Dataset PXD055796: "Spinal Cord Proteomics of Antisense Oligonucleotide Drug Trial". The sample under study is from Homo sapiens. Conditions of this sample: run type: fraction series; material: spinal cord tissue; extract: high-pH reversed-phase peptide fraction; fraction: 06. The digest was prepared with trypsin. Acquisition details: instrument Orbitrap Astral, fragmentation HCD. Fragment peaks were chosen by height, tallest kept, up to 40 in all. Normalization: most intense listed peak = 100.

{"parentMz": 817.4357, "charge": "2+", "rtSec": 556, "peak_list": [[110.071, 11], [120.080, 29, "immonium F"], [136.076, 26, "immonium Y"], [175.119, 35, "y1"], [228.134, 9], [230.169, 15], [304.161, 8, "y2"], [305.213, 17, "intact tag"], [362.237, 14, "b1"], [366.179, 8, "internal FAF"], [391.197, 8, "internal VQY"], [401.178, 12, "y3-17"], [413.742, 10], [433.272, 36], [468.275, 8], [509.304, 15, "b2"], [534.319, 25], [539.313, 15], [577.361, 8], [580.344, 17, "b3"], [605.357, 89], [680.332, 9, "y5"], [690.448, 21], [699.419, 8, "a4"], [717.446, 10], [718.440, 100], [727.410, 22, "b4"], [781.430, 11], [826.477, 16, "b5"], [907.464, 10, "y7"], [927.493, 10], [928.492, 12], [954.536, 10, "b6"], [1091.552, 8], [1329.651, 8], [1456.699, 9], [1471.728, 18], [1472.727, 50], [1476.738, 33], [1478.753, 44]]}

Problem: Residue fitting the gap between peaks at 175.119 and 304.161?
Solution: The interval measures 129.042 and matches glutamate (E), residue mass 129.043.

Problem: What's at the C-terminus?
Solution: R, that is, arginine.

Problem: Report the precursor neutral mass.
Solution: 1632.857 Da, the result of (m/z minus 1.00728) times 2.

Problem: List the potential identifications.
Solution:
- (tmtpro)-GFAFVQYVNER [high]

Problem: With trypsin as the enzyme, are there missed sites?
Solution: No missed cleavages.

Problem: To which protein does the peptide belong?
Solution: Heterogeneous nuclear ribonucleoproteins C1/C2 (HNRNPC, P07910), residues 51 to 61.

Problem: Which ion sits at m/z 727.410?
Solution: You are looking at b4 at m/z 727.410, which corresponds to the first 4 residues (GFAF), charge 1+.